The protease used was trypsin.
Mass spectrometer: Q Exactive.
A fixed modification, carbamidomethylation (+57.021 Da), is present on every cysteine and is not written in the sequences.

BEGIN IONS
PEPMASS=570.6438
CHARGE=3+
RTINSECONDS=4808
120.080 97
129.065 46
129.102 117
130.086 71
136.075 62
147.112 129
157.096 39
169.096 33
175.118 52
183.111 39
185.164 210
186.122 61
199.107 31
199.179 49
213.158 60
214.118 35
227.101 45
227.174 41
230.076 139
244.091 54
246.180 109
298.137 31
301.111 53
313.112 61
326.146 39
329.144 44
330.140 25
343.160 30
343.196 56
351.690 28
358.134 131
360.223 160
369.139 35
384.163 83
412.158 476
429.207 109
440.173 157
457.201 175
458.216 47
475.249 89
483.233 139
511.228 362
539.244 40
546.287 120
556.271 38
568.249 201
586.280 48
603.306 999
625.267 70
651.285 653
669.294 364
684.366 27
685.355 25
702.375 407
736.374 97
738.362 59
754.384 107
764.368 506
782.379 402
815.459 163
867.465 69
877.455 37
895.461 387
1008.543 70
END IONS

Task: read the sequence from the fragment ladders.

The uncharged mass of the precursor at m/z 570.6438 (3+) is 1708.910 Da.

y ladder as read from the C-terminus, with water plus a proton (19.018) as the base:
y1 147.112: +128.094 = K
y2 246.180: +99.068 = V
y3 360.223: +114.043 = N
y4 475.249: +115.026 = D
y5 546.287: +71.038 = A
y6 603.306: +57.019 = G
y7 702.375: +99.069 = V
y8 815.459: +113.084 = L/I
MH+ - last y ion: 894.46 = an open gap

The b-ion series, read from the N-terminus, with a start of 1.007 (one proton):
b(n) 412.158: +411.151 = an open gap
b(n) 511.228: +99.070 = V
b(n) 568.249: +57.021 = G
b(n) 669.294: +101.045 = T
b(n) 782.379: +113.085 = L/I
b(n) 895.461: +113.082 = L/I
b(n) 1008.543: +113.082 = L/I

Together the steps give <411.151>VGTLLLVGADNVK, with each open stretch written as its mass. L = Leu or Ile.

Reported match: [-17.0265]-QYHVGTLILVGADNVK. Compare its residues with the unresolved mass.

Gap 411.151 -> [-17.0265]-QYH (411.154)
Its calculated mass is 1708.915 Da, and the precursor gives 1708.910.

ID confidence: 99%
Peak assignments: 129.07 = GA internal, 129.10 = y1-H2O, 130.09 = y1-NH3, 136.08 = imm(Y), 147.11 = y1, 157.10 = VG internal, 185.16 = LV-CO internal, 186.12 = NV-CO internal, 199.18 = LI-CO internal, 213.16 = LV internal, 214.12 = NV internal, 227.17 = LI internal, 230.08 = DN internal, 244.09 = GAD internal, 246.18 = y2, 301.11 = ADN internal, 326.15 = b6-H2O^2, 329.14 = DNV internal, 343.16 = VGAD internal, 343.20 = y3-NH3, 351.69 = y7^2, 358.13 = GADN internal, 360.22 = y3, 384.16 = a3, 412.16 = b3, 475.25 = y4, 483.23 = a4, 511.23 = b4, 546.29 = y5, 568.25 = b5, 586.28 = y6-NH3, 603.31 = y6, 651.29 = b6-H2O, 669.29 = b6, 684.37 = y7-H2O, 685.36 = y7-NH3, 702.38 = y7, 754.38 = a7, 764.37 = b7-H2O, 782.38 = b7, 815.46 = y8, 867.47 = a8, 877.46 = b8-H2O, 895.46 = b8, 1008.54 = b9